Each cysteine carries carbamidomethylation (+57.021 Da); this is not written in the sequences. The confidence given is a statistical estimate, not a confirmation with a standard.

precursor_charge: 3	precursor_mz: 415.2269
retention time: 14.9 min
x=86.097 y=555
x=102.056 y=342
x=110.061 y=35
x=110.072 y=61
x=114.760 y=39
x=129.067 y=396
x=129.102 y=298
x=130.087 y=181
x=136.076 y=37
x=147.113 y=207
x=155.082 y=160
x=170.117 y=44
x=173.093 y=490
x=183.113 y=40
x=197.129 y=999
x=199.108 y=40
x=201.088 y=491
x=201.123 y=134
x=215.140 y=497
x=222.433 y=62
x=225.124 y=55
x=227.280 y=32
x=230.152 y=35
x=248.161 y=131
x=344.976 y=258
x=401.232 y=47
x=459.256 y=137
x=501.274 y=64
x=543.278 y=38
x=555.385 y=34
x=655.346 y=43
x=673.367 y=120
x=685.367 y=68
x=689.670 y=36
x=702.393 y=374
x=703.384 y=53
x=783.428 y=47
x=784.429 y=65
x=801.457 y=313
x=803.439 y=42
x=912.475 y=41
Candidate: EIAEVSRPNTK (0.99)
Modified residues: none; Molecular formula: C52H90N16O19; Mass error: +1.7 ppm; Explained intensity: 61%; Bonds covered: 6 of 10; Source protein: Uncharacterized protein (SMACR_03939, A0A8S9A350); Position in protein: 519-529; Organism: Sordaria macrospora; Observed mass: 1242.659 Da; Order not fixed by the main ion series: E1-I2, A3-E4, S6-R7, P8-N9
Annotated peaks: 86.097 is immonium L/I | 215.140 is a2 | 201.088 is internal AE | 173.093 is y3-NH3++ | 702.393 is y6 | 102.056 is a1 | 801.457 is y7 | 129.102 is y1-H2O | 147.113 is y1 | 130.087 is y1-NH3 | 459.256 is y4 | 248.161 is y2 | 685.367 is y6-NH3 | 784.429 is y7-NH3 | 501.274 is y9++ | 225.124 is b2-H2O | 401.232 is y7++ | 230.152 is y2-H2O

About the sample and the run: The sample is from Sordaria macrospora. Sample conditions: genotype: wild type; medium: SWG medium. Digestion enzyme: trypsin. How were the spectra acquired? On Q Exactive HF, using HCD.